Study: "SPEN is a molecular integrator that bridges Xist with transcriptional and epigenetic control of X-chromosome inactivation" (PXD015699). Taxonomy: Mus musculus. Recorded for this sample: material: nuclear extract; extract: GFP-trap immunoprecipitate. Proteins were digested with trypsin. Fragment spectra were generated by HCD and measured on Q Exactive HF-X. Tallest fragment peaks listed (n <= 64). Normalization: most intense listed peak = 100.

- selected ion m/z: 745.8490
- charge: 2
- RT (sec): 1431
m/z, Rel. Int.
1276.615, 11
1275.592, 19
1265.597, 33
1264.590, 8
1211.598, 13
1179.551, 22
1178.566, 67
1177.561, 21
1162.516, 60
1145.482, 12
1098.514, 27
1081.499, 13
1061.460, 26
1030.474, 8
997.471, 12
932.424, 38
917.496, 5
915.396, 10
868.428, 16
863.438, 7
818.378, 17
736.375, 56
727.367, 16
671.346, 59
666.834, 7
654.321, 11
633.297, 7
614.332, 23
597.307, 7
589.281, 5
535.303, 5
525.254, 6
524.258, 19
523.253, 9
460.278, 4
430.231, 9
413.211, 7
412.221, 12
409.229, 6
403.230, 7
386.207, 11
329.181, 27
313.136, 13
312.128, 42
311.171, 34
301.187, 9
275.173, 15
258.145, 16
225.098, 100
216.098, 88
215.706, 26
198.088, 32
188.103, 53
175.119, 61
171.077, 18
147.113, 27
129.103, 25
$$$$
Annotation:
* 129.103 = y(1)-H2O
* 147.113 = y(1)
* 188.103 = a(2)
* 198.088 = b(2)-H2O
* 216.098 = b(2)
* 258.145 = y(2)-NH3
* 275.173 = y(2)
* 301.187 = a(3)
* 311.171 = b(3)-H2O
* 329.181 = b(3)
* 386.207 = y(3)-NH3
* 403.230 = y(3)
* 412.221 = b(4)-H2O
* 413.211 = b(4)-NH3
* 430.231 = b(4)
* 597.307 = y(5)-NH3
* 614.332 = y(5)
* 654.321 = y(6)-NH3
* 671.346 = y(6)
* 818.378 = y(7)
* 868.428 = y(8)-CH4SO
* 915.396 = y(8)-NH3
* 932.424 = y(8)
* 997.471 = y(9)-CH4SO
* 1061.460 = y(9)
* 1098.514 = y(10)-CH4SO
* 1145.482 = y(10)-NH3
* 1162.516 = y(10)
* 1211.598 = y(11)-CH4SO
* 1275.592 = y(11)
Candidate: NTLTENM[Oxidation]GPNQQK, probability 99%
Monoisotopic mass: 1489.6831 Da; Precursor error: +0.2 ppm; Cleavages seen: 10 of 12; From protein: E3 SUMO-protein ligase RanBP2 (Ranbp2, Q9ERU9); Taxon: Mus musculus; Stretches of unproven order: N1-T2, P9-N10